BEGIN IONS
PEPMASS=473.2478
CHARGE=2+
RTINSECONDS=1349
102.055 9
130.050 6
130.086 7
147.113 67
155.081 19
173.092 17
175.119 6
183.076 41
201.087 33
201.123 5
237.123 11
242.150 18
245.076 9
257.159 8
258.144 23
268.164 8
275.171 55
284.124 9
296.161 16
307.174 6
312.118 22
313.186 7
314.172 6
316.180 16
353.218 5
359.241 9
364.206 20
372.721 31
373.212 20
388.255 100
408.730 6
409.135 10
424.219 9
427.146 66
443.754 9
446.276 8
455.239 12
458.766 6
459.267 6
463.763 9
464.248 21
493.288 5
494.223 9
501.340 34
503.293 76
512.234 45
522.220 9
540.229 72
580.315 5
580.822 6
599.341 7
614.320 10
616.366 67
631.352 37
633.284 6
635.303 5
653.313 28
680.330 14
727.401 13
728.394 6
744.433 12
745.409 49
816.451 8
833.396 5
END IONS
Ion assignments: 147.113 = y(1) +K; 275.171 = y(2) +Q; 388.255 = y(3) +I; 501.340 = y(4) +I; 616.366 = y(5) +D; 745.409 = y(6) +E; 373.212 = y(6)++; 816.451 = y(7) +A; 408.730 = y(7)++; 201.087 = b(2) +EA; 130.086 = y(1)-NH3; 257.159 = y(2)-H2O; 258.144 = y(2)-NH3; 599.341 = y(5)-NH3; 727.401 = y(6)-H2O; 364.206 = y(6)-H2O++; 183.076 = b(2)-H2O; 312.118 = b(3)-H2O; 427.146 = b(4)-H2O; 540.229 = b(5)-H2O; 653.313 = b(6)-H2O; 102.055 = a(1); 173.092 = a(2); 242.150 = int IQ; 245.076 = int ED
Candidate sequences: {"EAEDIIQK": "99%"}
Elemental formula: C40H68N10O16
Calculated monoisotopic mass: 944.4815 Da
Precursor error: -0.5 ppm
Order not shown by the fragments: none

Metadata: Fragmentation | HCD. Sample: chemically synthesised peptides.